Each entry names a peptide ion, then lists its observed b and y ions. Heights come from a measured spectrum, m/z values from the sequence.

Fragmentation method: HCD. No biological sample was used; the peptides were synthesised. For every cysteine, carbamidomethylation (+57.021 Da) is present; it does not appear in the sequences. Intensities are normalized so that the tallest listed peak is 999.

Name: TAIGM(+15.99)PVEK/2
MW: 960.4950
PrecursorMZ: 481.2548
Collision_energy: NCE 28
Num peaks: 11
147.11 234 y1
173.09 622 b2
276.16 46 y2
286.18 49 b3
395.21 208 y7++
430.73 47 y8++
472.28 482 y4
619.31 80 y5
676.33 999 y6
789.42 880 y7
860.45 104 y8

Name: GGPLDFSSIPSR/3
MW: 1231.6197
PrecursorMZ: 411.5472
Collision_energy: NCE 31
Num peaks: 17
115.05 60 b2
175.12 159 y1
180.11 206 y3++
212.10 60 b3
262.15 111 y2
280.16 14 y5++
325.19 9 b4
359.20 999 y3
440.21 8 b5
472.29 12 y4
559.32 27 y5
587.28 6 b6
646.35 32 y6
793.42 21 y7
874.43 6 b9
908.45 21 y8
1021.53 8 y9

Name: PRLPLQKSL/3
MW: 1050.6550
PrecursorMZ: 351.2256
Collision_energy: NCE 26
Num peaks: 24
127.58 8 b2++
132.10 59 y1
184.13 119 b3++
219.13 63 y2
232.65 245 b4++
238.15 7 y4++
254.16 316 b2
289.19 42 b5++
343.22 65 y6++
347.23 173 y3
353.22 33 b6++
367.25 999 b3
399.76 9 y7++
417.27 18 b7++
460.79 82 b8++
464.30 35 b4
475.29 227 y4
477.81 50 y8++
577.38 150 b5
588.37 109 y5
685.42 20 y6
705.44 97 b6
798.51 3 y7
833.54 2 b7

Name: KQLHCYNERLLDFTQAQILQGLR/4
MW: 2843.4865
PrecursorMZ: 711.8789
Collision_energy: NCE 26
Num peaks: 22
175.12 255 y1
288.20 79 y2
345.22 292 y3
449.78 76 y8++
473.28 566 y4
573.29 107 b13+++
586.37 999 y5
606.97 273 b14+++
649.66 215 b15+++
673.34 240 b16+++
699.45 765 y6
716.02 124 b17+++
728.38 168 b11++
785.89 296 b12++
827.51 554 y7
859.43 443 b13++
898.55 317 y8
909.95 585 b14++
973.98 461 b15++
1009.50 413 b16++
1073.53 599 b17++
1130.07 90 b18++

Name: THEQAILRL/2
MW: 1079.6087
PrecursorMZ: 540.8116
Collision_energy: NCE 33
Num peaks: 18
132.10 7 y1
239.11 999 b2
284.13 2 b5++
288.20 63 y2
368.16 264 b3
397.21 3 b7++
401.29 85 y3
475.26 74 b8++
490.29 596 y8++
496.22 50 b4
514.37 96 y4
567.25 49 b5
585.41 198 y5
680.34 32 b6
713.47 438 y6
793.42 10 b7
842.51 967 y7
979.57 11 y8

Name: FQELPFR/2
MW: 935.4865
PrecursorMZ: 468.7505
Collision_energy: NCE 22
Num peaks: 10
175.12 24 y1
276.13 518 b2
322.19 7 y2
395.22 116 y6++
405.18 166 b3
419.24 291 y3
518.26 60 b4
532.32 221 y4
661.37 999 y5
789.43 75 y6

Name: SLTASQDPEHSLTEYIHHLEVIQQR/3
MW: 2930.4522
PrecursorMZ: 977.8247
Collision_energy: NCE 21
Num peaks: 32
175.12 68 y1
201.12 126 b2
302.17 109 b3
373.21 101 b4
460.24 87 b5
511.79 127 y8++
544.32 67 y4
580.32 318 y9++
588.30 82 b6
636.86 81 y10++
643.39 77 y5
703.33 408 b7
718.39 232 y11++
748.85 67 b14++
772.43 175 y6
830.38 64 b15++
885.52 162 y7
933.50 208 y15++
955.45 479 b17++
1002.03 115 y16++
1022.57 238 y8
1023.98 290 b18++
1080.52 215 b19++
1115.07 999 y18++
1145.04 65 b20++
1159.63 129 y9
1172.59 303 y19++
1194.58 103 b21++
1280.13 228 y21++
1315.15 91 b23++
1315.65 220 y22++
1496.69 73 b14

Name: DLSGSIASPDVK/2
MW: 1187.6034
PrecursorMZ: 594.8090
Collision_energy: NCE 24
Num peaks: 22
147.11 70 y1
229.12 692 b2
246.18 129 y2
316.15 233 b3
361.21 15 y3
365.21 15 y7++
373.17 68 b4
408.73 26 y8++
437.24 5 y9++
458.26 329 y4
460.20 181 b5
480.75 152 y10++
545.29 519 y5
573.29 83 b6
616.33 999 y6
644.33 86 b7
729.41 374 y7
731.36 42 b8
816.45 205 y8
873.47 452 y9
960.50 919 y10
1042.51 15 b11

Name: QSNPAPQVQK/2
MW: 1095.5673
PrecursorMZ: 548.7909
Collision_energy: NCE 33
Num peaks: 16
147.11 108 y1
216.10 181 b2
275.17 96 y2
300.18 41 y5++
330.14 95 b3
374.24 132 y3
384.22 170 y7++
441.25 10 y8++
498.23 19 b5
502.30 30 y4
595.28 10 b6
599.35 999 y5
670.39 183 y6
767.44 683 y7
881.48 164 y8
968.52 78 y9